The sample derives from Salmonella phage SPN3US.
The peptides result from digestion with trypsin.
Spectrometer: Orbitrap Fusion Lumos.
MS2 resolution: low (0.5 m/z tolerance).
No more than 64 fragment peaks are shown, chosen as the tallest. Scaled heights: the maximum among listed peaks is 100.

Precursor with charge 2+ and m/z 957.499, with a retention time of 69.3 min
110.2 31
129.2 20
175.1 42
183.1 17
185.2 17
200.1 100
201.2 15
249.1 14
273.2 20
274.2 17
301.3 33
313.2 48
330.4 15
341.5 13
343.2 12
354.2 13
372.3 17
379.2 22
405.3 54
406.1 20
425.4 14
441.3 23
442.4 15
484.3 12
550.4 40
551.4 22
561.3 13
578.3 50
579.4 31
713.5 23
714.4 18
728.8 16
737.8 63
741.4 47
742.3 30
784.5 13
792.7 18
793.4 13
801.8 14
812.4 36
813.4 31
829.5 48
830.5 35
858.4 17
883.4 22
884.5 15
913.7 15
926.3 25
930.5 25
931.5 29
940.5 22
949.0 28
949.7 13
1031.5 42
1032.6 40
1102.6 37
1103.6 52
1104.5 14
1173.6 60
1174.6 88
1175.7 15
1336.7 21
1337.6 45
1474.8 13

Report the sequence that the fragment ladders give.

The precursor at m/z 957.499 with charge 2+ has a neutral mass of 1912.983 Da.

Beginning at water plus a proton (19.018), read the y ions from the C-terminus:
y1 175.1: +156.1 = R
y2 274.2: +99.1 = V
y3 405.3: +131.1 = M
y? 829.5: +424.2 = an unread stretch
y? 930.5: +101.0 = T
y? 1031.5: +101.0 = T
y? 1102.6: +71.1 = A
y? 1173.6: +71.0 = A
y? 1336.7: +163.1 = Y
Between the last y ion and the whole peptide (MH+): 577.3 = an unread stretch

Reading from the N-terminal end, the b series starts at a proton (1.007):
b2 200.1: +199.1 = a gap (could be A + K/Q, in either order)
b3 313.2: +113.1 = L/I
b4 441.3: +128.1 = K/Q
b5 578.3: +137.0 = H
b6 741.4: +163.1 = Y
b7 812.4: +71.0 = A
b8 883.4: +71.0 = A

Sequence with mass gaps: [gap 199.1]L(K/Q)HYAATT[gap 424.2]MVR. L = Leu or Ile.

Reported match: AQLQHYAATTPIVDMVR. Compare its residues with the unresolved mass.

- AQ: calculated 199.096, observed 199.1
- PIVD: calculated 424.232, observed 424.2
The whole peptide comes to 1912.983 Da, against 1912.983 measured.

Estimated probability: 0.99
Peaks accounted for: 200.1 (b2), 737.8 (y13^2+), 1173.6 (y11), 405.3 (y3), 578.3 (b5), 313.2 (b3), 829.5 (y7), 741.4 (b6), 175.1 (y1), 1031.5 (y9), 1102.6 (y10), 812.4 (b7), 110.2 (imm(H)), 930.5 (y8), 441.3 (b4), 713.5 (a6), 883.4 (b8), 1336.7 (y12), 274.2 (y2), 183.1 (b2-NH3), 884.5 (b8 isotope), 784.5 (a7), 561.3 (b5-NH3)